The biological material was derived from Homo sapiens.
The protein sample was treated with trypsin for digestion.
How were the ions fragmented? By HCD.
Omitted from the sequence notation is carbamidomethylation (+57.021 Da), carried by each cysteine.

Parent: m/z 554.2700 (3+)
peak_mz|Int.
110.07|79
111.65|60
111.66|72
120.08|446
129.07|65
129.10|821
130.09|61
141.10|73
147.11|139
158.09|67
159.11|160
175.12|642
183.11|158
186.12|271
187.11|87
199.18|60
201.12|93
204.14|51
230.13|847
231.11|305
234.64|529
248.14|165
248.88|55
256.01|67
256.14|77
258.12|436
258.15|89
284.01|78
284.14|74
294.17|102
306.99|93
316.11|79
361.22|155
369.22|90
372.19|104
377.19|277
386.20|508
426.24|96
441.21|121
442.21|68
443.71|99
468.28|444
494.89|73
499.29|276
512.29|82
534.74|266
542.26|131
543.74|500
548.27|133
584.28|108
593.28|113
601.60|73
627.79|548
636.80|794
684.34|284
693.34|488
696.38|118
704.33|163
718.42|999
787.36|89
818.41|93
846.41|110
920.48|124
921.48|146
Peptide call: QFLSVAEDTSDHRR
How sure: very high
Modified residues: none
Formula: C69H109N23O25
Error: -5.0 ppm
Intensity explained: 56%
Backbone bonds with an ion: 8 of 13
Taxon: Homo sapiens
Order taken from the database: Q1-F2, A6-E7, T9-D11, H12-R13
Fragment annotation: 110.07 immonium H | 120.08 immonium F | 158.09 y1-NH3 | 159.11 int. SV-CO | 175.12 y1 | 183.11 int. LS-H2O | 187.11 int. SV | 201.12 int. LS | 234.64 y3(2+) | 248.14 a2 | 258.12 b2-H2O | 258.15 int. SVA | 294.17 int. HR | 316.11 int. AED | 361.22 a3 | 372.19 b3-NH3 | 377.19 y6-H2O(2+) | 386.20 y6(2+) | 443.71 y7(2+) | 468.28 y3 | 534.74 y9-H2O(2+) | 543.74 y9(2+) | 548.27 precursor-H2O(3+) | 584.28 y10-H2O(2+) | 593.28 y10(2+) | 627.79 y11-H2O(2+) | 636.80 y11(2+) | 684.34 y12-H2O(2+) | 693.34 y12(2+)